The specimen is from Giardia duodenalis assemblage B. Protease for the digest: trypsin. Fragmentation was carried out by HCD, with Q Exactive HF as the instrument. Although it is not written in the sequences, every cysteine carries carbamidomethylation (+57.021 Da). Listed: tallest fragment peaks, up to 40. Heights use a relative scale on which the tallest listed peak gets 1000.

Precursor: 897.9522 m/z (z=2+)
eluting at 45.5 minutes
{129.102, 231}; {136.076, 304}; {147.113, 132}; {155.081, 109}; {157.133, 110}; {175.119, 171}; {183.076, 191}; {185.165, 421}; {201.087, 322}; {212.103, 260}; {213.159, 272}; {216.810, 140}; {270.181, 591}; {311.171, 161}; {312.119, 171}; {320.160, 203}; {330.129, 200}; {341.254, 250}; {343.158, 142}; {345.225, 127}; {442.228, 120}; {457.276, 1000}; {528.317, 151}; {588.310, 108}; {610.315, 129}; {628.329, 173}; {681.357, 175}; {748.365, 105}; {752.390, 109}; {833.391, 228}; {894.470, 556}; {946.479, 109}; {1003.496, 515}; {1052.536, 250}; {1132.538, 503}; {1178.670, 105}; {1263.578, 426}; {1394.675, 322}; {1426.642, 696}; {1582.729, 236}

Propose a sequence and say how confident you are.
  VIGVYMEGLNMNEGIR (confidence 0.90)

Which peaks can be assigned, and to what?
  175.119 y1
  345.225 y3
  588.310 y5
  833.391 y7
  946.479 y8
  1003.496 y9
  1132.538 y10
  1263.578 y11
  1426.642 y12
  1582.729 y14
  213.159 b2
  270.181 b3
  185.165 a2
  320.160 GVY internal
  136.076 Y immonium
Likely interfering peptide: EAEAPNMGTPGAFLFDK [z=2] - y1 147.113, b2 201.087, b3 330.129, y8 894.470, y10 1052.536, y13 1394.675